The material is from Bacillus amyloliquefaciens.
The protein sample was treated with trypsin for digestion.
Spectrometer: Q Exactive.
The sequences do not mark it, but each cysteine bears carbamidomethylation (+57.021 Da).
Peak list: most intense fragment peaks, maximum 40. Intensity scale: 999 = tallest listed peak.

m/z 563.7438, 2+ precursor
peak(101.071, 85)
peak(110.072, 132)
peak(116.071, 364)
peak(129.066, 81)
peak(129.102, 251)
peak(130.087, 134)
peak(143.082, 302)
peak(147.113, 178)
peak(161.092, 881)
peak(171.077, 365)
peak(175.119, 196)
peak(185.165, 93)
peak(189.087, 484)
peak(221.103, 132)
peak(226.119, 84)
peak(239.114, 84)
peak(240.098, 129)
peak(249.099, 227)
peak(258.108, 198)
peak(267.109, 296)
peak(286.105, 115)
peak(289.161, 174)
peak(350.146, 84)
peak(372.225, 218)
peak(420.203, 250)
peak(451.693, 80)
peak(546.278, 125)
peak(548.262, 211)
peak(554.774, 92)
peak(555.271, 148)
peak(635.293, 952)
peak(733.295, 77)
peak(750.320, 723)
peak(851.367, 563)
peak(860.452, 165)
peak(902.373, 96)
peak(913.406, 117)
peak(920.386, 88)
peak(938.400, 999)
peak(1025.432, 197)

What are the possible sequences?
TSSTDSQMNR
Match probability: 99%
Close rivals: none

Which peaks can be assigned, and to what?
Imm-Q (101.07) | a2+ (161.09) | b2-H2O+ (171.08) | y1+ (175.12) | b2+ (189.09) | b3-H2O+ (258.11) | y2+ (289.16) | y3+ (420.20) | y4+ (548.26) | y5+ (635.29) | y6-NH3+ (733.30) | y6+ (750.32) | y7+ (851.37) | y8-H2O+ (920.39) | y8+ (938.40) | y9+ (1025.43)

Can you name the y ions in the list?
y1, y2, y3, y4, y5, y6, y7, y8 and y9.

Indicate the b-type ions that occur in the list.
b2.

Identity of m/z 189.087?
Assignment for m/z 189.087: b2+, i.e. the first 2 residues (TS), charge 1+.

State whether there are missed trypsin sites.
Zero.